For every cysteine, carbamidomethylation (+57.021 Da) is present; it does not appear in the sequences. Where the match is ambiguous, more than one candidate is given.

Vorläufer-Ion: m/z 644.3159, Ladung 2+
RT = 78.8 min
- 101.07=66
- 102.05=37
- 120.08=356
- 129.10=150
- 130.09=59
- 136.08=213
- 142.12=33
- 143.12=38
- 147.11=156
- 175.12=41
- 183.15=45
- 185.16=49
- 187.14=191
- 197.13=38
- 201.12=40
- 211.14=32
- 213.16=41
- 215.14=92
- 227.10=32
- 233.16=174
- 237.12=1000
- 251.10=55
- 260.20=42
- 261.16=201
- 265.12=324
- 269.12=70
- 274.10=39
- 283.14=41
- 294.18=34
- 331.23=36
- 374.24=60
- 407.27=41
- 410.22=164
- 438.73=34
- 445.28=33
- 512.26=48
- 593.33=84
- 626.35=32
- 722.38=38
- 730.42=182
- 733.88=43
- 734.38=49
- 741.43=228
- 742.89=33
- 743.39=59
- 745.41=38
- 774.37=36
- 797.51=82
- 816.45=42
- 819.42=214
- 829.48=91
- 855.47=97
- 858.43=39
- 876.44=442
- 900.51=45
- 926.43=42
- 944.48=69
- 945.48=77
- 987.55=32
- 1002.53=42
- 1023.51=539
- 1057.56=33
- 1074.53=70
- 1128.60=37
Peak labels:
147.11,y1
294.18,y2
407.27,y3
593.33,y5
722.38,y6
819.42,y7
410.22,y7²⁺
876.44,y8
438.73,y8²⁺
1023.51,y9
512.26,y9²⁺
265.12,b2
129.10,y1-H2O
130.09,y1-NH3
858.43,y8-H2O
237.12,a2
227.10,int(PE)
102.05,E immonium
120.08,F immonium
136.08,Y immonium
Rank 1: TYFGPEGELFK [very strong]
Molecular formula: C62H86N12O18
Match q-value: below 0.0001
Neutral mass: 1286.617 Da
Residues the ladder does not order: T1-Y2, G7-E8
Looks chimeric with: LFIAPGNAGTSAVGENVAIK, 3+, precursor 643.69. Ions: y2 260.20, b2 261.16, y3 331.23, b3 374.24, b4 445.28, y8 829.48, y10 987.55

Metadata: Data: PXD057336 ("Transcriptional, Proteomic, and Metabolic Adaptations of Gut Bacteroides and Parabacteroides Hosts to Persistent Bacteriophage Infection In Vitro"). Protease: trypsin. Fragmentation: HCD; instrument: Orbitrap Exploris 480.